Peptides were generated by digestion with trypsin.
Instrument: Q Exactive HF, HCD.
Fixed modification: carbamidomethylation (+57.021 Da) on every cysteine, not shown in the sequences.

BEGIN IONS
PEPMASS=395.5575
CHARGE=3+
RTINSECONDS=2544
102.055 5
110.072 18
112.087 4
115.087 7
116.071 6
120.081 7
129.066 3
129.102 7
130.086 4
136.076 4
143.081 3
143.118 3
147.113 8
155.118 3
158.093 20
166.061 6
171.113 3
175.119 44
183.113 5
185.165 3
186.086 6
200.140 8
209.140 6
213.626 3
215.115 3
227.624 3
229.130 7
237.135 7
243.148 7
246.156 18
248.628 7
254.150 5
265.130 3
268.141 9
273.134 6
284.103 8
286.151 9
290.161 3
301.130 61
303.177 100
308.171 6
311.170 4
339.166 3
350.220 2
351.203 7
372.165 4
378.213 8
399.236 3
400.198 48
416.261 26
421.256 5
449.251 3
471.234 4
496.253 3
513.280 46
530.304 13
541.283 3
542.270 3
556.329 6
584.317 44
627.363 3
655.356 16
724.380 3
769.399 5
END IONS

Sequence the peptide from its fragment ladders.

At charge 3+, a precursor m/z of 395.5575 gives a neutral mass of 1183.651 Da.

y series, C-terminal residue first, counted from water plus a proton (19.018):
y1 175.119: +156.101 = R
y2 246.156: +71.037 = A
y3 303.177: +57.021 = G
y4 416.261: +113.084 = L/I
y5 530.304: +114.043 = N
Whole peptide (MH+) minus the last y ion: 654.35 = a gap, left open

b ladder, read from the N-terminal end, beginning with a proton (1.007):
b2 301.130: +300.123 = a gap, perhaps H + Y, or N + W
b3 400.198: +99.068 = V
b4 513.280: +113.082 = L/I
b5 584.317: +71.037 = A
b6 655.356: +71.039 = A
b7 769.399: +114.043 = N

Result: [gap 300.123]VLAANLGAR, incomplete where a mass is shown. L is written for L/I.

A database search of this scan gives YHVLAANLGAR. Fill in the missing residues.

The gap of 300.123 is YH, calculated 300.122.
Peptide mass: 1183.646 Da (calculated).

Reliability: 99%
What each peak is: 110.072 [imm(H)]; 112.087 [imm(R-17)]; 115.087 [internal-AA-28]; 129.066 [internal-GA]; 136.076 [imm(Y)]; 143.081 [internal-AA]; 143.118 [internal-LG-28]; 158.093 [y1-17]; 171.113 [internal-LG]; 175.119 [y1]; 186.086 [internal-AN]; 209.140 [internal-HV-28]; 229.130 [y2-17]; 237.135 [internal-HV]; 246.156 [y2]; 273.134 [a2]; 286.151 [y3-17]; 301.130 [b2]; 303.177 [y3]; 350.220 [internal-HVL]; 399.236 [y4-17]; 400.198 [b3]; 416.261 [y4]; 421.256 [internal-HVLA]; 513.280 [b4]; 530.304 [y5]; 584.317 [b5]; 627.363 [a6]; 655.356 [b6]; 769.399 [b7]